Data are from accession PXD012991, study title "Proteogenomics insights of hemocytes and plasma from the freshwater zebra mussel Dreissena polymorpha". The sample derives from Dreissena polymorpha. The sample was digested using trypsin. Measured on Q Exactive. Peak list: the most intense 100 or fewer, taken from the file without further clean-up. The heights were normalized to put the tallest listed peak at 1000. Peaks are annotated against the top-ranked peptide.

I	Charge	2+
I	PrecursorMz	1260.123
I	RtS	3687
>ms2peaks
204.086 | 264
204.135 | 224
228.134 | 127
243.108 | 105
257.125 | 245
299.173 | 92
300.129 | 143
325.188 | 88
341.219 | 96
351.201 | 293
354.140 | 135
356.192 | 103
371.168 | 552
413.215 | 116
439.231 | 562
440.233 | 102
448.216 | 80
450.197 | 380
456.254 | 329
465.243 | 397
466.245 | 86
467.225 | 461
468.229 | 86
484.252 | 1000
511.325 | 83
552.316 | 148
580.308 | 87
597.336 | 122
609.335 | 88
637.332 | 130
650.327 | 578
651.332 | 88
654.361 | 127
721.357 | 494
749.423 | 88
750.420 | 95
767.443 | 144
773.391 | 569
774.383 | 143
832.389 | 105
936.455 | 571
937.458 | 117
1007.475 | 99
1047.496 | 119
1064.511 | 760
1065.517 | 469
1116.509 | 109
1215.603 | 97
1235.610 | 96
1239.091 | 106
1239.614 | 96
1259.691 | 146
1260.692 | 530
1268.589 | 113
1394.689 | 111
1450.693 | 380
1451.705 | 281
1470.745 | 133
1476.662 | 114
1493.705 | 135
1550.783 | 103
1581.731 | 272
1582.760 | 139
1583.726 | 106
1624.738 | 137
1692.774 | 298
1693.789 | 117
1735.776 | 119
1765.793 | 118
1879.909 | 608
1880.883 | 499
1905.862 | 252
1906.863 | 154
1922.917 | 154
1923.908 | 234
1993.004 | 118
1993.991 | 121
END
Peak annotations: 204.135 is y2 +GK, 351.201 is y3 +F, 465.243 is y4 +N, 650.327 is y6 +GQ, 721.357 is y7 +A, 936.455 is y9 +SQ, 1007.475 is y10 +A, 1064.511 is y11 +G, 1235.610 is y12 +K[+43.0058], 1493.705 is y15 +GSN, 1624.738 is y16 +M, 1922.917 is y19 +GLQ, 257.125 is b3 +AGQ, 371.168 is b4 +N, 484.252 is b5 +I, 597.336 is b6 +I, 654.361 is b7 +G, 767.443 is b8 +L, 448.216 is y4-NH3, 832.389 is y8-NH3, 1047.496 is y11-NH3, 1476.662 is y15-NH3, 1735.776 is y17-NH3, 1905.862 is y19-NH3, 1215.603 is y24-H2O++, 354.140 is b4-NH3, 467.225 is b5-NH3, 580.308 is b6-NH3, 637.332 is b7-NH3, 749.423 is b8-H2O, 750.420 is b8-NH3, 456.254 is a5, 228.134 is int. NI, 243.108 is int. QN, 299.173 is int. GLQ, 300.129 is int. GQN, 341.219 is int. NII, 356.192 is int. QNI, 413.215 is int. GQNI, 466.245 is y4 isotope, 468.229 is b5-NH3 isotope, 651.332 is y6 isotope, 937.458 is y9 isotope, 1065.517 is y11 isotope, 1906.863 is y19-NH3 isotope, 1923.908 is y19 isotope
Proposed peptide: AGQNIIGLQMGSNK[+43.0058]GASQAGQNFGK [0.90]
Modifications: carbamylation on K14; Chemical formula: C104H171N35O36S; Monoisotopic mass: 2518.2347 Da; Intensity explained: 60%; Cleavages seen: 17 of 24; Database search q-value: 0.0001; Source protein: Transgelin (DPMN_050046, A0A9D4CG07); Residues: 162-186